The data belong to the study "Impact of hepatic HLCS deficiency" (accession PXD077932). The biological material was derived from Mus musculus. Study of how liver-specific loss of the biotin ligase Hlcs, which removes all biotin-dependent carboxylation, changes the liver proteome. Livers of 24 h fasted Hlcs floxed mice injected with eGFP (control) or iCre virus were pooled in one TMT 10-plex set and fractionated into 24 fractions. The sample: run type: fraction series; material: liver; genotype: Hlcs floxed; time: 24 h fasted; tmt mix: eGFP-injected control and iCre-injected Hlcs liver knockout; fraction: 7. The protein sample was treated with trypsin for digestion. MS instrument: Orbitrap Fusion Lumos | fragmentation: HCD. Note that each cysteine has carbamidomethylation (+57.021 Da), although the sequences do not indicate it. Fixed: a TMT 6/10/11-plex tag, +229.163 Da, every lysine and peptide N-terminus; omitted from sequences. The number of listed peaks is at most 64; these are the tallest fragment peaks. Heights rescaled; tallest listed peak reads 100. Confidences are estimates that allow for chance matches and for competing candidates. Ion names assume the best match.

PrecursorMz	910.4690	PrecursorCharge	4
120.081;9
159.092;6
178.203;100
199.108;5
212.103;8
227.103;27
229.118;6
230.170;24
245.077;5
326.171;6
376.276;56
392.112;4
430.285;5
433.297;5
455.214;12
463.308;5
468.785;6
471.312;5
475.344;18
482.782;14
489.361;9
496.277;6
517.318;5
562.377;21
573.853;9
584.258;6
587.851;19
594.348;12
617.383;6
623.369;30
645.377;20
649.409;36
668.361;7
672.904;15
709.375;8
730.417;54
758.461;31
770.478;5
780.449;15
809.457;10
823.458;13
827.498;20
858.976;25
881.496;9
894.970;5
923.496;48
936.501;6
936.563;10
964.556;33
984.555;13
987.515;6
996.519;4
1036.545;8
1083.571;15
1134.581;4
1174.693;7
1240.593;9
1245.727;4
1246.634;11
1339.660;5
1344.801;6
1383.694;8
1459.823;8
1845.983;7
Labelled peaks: 376.276 = y(1); 475.344 = y(2); 562.377 = y(3); 649.409 = y(4); 780.449 = y(5); 881.496 = y(6); 996.519 = y(7); 1240.593 = y(9); 1339.660 = y(10); 471.312 = b(2); 770.478 = b(4); 827.498 = b(5); 964.556 = b(6); 482.782 = b(6)²⁺; 1174.693 = b(8); 587.851 = b(8)²⁺; 1245.727 = b(9); 623.369 = b(9)²⁺; 1344.801 = b(10); 672.904 = b(10)²⁺; 1459.823 = b(11); 730.417 = b(11)²⁺; 823.458 = b(12)²⁺; 858.976 = b(13)²⁺; 1845.983 = b(14); 923.496 = b(14)²⁺; 1036.545 = b(16)²⁺; 936.563 = a(6); 199.108 = EP-CO internal; 227.103 = EP internal; 229.118 = EV internal; 245.077 = DE internal; 326.171 = PEV internal; 455.214 = EPEV internal; 496.277 = PIAVD internal; 159.092 = imm. W; 230.170 = tag ion
Call: IQLWGHPIAVDWAEPEVEVDEDTMSSVK [firm, 99%]
Modifications: only the fixed ones
Error: +2.4 ppm
Share of listed intensity explained: 64%
Cleavages seen: 21 of 27
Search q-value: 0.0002
Species: Mus musculus
Observed mass: 3637.847 Da
Stretches of unproven order: I1-Q2, L3-W4, P7-I8, P15-E16, V17-E18, D20-E21